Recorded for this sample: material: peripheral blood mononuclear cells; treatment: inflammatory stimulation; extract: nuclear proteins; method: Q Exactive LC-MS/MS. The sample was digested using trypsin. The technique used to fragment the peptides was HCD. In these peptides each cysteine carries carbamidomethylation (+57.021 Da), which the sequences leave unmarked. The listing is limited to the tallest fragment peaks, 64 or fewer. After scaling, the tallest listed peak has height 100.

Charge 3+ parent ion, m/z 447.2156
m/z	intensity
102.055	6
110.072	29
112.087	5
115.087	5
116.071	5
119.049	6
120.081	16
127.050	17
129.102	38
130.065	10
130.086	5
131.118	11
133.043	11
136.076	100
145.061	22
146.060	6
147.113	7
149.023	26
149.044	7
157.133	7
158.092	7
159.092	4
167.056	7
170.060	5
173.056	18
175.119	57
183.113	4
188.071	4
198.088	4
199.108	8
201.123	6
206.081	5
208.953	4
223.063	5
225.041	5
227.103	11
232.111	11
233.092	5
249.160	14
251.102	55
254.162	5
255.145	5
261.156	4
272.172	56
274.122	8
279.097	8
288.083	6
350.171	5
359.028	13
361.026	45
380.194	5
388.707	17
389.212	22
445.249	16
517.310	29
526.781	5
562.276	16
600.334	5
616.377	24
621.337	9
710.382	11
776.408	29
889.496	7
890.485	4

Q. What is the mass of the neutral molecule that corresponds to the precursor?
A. In daltons, 1338.625, from (m/z − 1.00728) × 3.

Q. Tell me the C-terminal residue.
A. R = arginine.

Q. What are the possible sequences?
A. N[+0.9840]GDYLCVKVDR
Confidence: 99%

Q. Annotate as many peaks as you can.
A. {"imm(R-NH3)": 112.09, "imm(C(cam))": 133.04, "imm(Y)": 136.08, "a2": 145.06, "y1-NH3": 158.09, "b2": 173.06, "y1": 175.12, "b3": 288.08, "y6-NH3^2": 380.19, "y6^2": 388.71, "y3": 389.21, "y7^2": 445.25, "y4": 517.31, "y8^2": 526.78, "y5": 616.38, "y6": 776.41, "y7": 889.50}

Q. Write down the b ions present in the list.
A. b2 and b3.

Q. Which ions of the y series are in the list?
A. y1, y3, y4, y5, y6, y7 and y8.

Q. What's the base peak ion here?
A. The ion at m/z 136.076 is imm(Y), corresponding to the immonium ion of tyrosine.